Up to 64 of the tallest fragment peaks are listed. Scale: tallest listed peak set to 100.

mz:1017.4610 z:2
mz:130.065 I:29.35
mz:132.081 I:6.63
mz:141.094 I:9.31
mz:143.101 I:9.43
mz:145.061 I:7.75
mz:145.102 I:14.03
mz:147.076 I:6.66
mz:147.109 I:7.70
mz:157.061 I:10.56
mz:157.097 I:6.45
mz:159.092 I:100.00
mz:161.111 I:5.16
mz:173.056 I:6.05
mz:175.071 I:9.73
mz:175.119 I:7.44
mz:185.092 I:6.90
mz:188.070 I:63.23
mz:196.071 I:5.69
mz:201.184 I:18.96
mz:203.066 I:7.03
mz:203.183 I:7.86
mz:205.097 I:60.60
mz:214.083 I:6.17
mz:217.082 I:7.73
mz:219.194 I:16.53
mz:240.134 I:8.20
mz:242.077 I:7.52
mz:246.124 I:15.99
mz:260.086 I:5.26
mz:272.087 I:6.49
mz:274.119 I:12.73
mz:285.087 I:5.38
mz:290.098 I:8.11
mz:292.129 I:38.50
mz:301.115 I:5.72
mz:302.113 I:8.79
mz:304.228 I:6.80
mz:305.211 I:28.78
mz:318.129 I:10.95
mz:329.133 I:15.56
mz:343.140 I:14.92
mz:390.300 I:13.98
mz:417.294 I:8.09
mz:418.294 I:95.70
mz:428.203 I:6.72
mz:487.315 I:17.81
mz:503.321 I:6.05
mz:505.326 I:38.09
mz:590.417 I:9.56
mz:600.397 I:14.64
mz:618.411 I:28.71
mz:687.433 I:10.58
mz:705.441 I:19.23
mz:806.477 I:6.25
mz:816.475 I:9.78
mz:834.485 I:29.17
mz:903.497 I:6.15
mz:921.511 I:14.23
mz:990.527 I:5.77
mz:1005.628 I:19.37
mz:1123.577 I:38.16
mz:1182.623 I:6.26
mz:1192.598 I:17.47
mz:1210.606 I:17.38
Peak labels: y1 +W 205.10; y2 +S 292.13; b1 +(+304.21)-I 418.29; b2 +S 505.33; b3 +L 618.41; b4 +S 705.44; b5 +E 834.49; b6 +S 921.51; b8 +SD 1123.58; b9 +S 1210.61; y2-18 274.12; b2-18 487.32; b3-18 600.40; b4-18 687.43; b5-18 816.48; b6-18 903.50; b7-18 990.53; b9-18 1192.60; a1 390.30; a3 590.42; internal-GS 145.06; internal-SS-28 147.08; internal-SS-18 157.06; internal-DG 173.06; internal-SS 175.07; internal-SD 203.07; internal-SE 217.08; internal-DGS-18 242.08; internal-DGS 260.09; internal-SSD-18 272.09; internal-SSD 290.10; internal-WD 302.11; Imm-W 159.09; cleaved tag 305.21
Best candidate: (+304.21)-ISLSESSDSWDGSSSW (confidence 99%)
PTMs: an iTRAQ 8-plex tag on the N-terminus
Formula: C80[13C]7H128N21[15N]O34
Monoisotopic mass: 2032.9168 Da
Matched intensity: 67%
Precursor neutral mass: 2032.907 Da
Residues the ladder does not order: S7-D8, W10-S14

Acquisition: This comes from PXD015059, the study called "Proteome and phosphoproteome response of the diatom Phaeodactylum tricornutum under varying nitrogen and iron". Taxon: Phaeodactylum tricornutum. Sample conditions: material: cells. The digesting enzyme was trypsin. Mass spectrometer: LTQ Orbitrap Velos.